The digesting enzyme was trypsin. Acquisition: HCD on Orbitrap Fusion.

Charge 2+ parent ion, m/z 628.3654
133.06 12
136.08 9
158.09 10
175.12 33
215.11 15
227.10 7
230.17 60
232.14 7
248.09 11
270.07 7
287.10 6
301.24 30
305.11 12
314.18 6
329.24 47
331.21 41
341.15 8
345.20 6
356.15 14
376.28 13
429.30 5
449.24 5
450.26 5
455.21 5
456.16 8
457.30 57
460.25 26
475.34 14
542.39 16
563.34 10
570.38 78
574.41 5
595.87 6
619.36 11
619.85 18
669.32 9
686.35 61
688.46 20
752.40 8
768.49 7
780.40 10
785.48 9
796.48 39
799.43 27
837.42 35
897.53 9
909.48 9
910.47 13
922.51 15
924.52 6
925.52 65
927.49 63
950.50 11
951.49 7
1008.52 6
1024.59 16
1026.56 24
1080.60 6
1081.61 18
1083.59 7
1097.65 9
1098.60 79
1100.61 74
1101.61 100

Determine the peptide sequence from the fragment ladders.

The precursor sits at m/z 628.3654 with charge 2+, so the neutral mass is 1254.716 Da.

y series, C-terminal end first, starting from the mass of water plus a proton (19.018):
y1 175.12: +156.10 = R
y2 232.14: +57.02 = G
y3 331.21: +99.07 = V
y4 460.25: +129.04 = E
y6 686.35: +226.10 = perhaps E + P (order unknown)
y7 799.43: +113.08 = L/I
y8 927.49: +128.06 = Q
How far from the last y ion to MH+? 328.23 = V with the terminal +229.16

From a start of one proton (1.007), the b ions read from the N-terminal end:
b1 329.24: +328.23 = V with the terminal +229.16
b2 457.30: +128.06 = Q
b3 570.38: +113.08 = L/I
b5 796.48: +226.10 = perhaps E + P (order unknown)
b6 925.52: +129.04 = E
b7 1024.59: +99.07 = V
b8 1081.61: +57.02 = G
From the end of the b ladder to the whole peptide (MH+, less water): 156.10 = R

These singly charged ions give only part of the sequence: [TMT6plex]-VQL<226.10>EVGR. Mass does not tell L from I, so L stands for either.

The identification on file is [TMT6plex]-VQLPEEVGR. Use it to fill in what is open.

226.10 Da is PE, whose residues add up to 226.095.
The peptide's calculated mass is 1254.713 Da.

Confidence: very high
Fragment matches: y1-NH3 (158.09), y1 (175.12), y2-NH3 (215.11), int PE (227.10), tag ion (230.17), y2 (232.14), a1 (301.24), y3-NH3 (314.18), b1 (329.24), y3 (331.21), int PEE (356.15), a2 (429.30), int PEEV (455.21), b2 (457.30), y4 (460.25), a3 (542.39), b3 (570.38), precursor-H2O 2+ (619.36), precursor-NH3 2+ (619.85), y6-NH3 (669.32), y6 (686.35), b5 (796.48), y7 (799.43), a6 (897.53), y8-H2O (909.48), y8-NH3 (910.47), b6 (925.52), y8 (927.49), b7 (1024.59), b8 (1081.61)